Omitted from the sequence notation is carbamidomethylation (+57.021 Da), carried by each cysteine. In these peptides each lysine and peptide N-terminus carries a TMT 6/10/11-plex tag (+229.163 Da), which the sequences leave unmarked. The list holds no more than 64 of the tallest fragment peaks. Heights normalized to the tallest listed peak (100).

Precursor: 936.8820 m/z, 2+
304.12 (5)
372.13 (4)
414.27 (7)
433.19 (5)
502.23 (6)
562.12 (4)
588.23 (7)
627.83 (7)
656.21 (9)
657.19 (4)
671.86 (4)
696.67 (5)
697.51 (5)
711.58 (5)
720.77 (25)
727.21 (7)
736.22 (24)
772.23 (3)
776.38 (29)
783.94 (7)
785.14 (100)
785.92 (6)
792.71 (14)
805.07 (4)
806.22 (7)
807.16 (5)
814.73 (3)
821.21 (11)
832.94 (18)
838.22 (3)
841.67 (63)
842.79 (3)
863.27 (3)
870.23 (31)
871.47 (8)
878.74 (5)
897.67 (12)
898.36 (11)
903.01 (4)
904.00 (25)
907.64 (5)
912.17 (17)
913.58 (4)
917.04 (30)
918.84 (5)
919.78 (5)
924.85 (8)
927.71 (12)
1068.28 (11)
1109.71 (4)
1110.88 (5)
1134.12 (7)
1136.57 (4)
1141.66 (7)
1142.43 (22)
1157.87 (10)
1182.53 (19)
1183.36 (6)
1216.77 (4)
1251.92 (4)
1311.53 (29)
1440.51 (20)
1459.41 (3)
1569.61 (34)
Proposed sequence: ALGGEDS[Phospho]ENEEELGD
Match probability: 99%
Error: -1.0 ppm | Cleavages seen: 5 of 14 | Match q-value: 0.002 | From protein: Myb-binding protein 1A (MYBBP1A, Q9BQG0) | Residues whose order the peaks leave open: A1-L2, G3-N9, L13-D15
Ion assignments: 304.12 [y3+]; 414.27 [b2+]; 433.19 [y4+]; 562.12 [y5+]; 927.71 [precursor-H2O++]; 1182.53 [b9+]; 1183.36 [b9+ isotope]; 1311.53 [b10+]; 1440.51 [b11+]; 1459.41 [y13+]; 1569.61 [b12+]

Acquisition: Origin (species): Homo sapiens. The study examines how short (3 h) amino acid withdrawal remodels the phosphoproteome of cytosolic and nuclear fractions of HEK293T cells. Fractionated samples from fed and starved cells were combined by TMT labelling, enriched for phosphopeptides and split into high-pH fractions. Recorded for this sample: strain: HEK293T; material: cells; extract: phosphopeptide enrichment (Fe-NTA); fraction: 1. Proteins were cut into peptides with trypsin. Spectra were recorded on Orbitrap Fusion Lumos using CID fragmentation. Fragments were measured at unit resolution, so match them within 0.5 m/z.